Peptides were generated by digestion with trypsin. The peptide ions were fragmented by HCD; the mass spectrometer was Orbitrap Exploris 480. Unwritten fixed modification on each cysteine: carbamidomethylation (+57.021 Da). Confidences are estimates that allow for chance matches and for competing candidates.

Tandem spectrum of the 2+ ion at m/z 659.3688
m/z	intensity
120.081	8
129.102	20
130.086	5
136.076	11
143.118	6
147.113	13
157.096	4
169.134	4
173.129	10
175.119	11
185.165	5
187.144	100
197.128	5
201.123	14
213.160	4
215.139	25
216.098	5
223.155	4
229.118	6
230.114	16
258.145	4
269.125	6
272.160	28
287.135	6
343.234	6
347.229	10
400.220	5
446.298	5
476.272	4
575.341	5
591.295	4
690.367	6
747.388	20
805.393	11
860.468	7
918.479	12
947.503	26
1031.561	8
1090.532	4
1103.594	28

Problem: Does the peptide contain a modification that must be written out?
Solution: Negative.

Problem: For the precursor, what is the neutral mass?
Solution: Using (m/z − 1.00728) × 2, the mass is 1316.723 Da.

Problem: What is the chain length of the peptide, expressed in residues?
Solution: Residue count: 13.

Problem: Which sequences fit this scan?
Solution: TIGVSIGDEVTVK, probability 99%

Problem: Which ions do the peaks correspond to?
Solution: {"147.113": "y1", "347.229": "y3", "446.298": "y4", "575.341": "y5", "690.367": "y6", "747.388": "y7", "860.468": "y8", "947.503": "y9", "1103.594": "y11", "215.139": "b2", "272.160": "b3", "129.102": "y1-H2O", "130.086": "y1-NH3", "197.128": "b2-H2O", "187.144": "a2", "157.096": "GV internal", "173.129": "SI-CO internal", "201.123": "SI internal", "229.118": "EV internal", "258.145": "SIG internal"}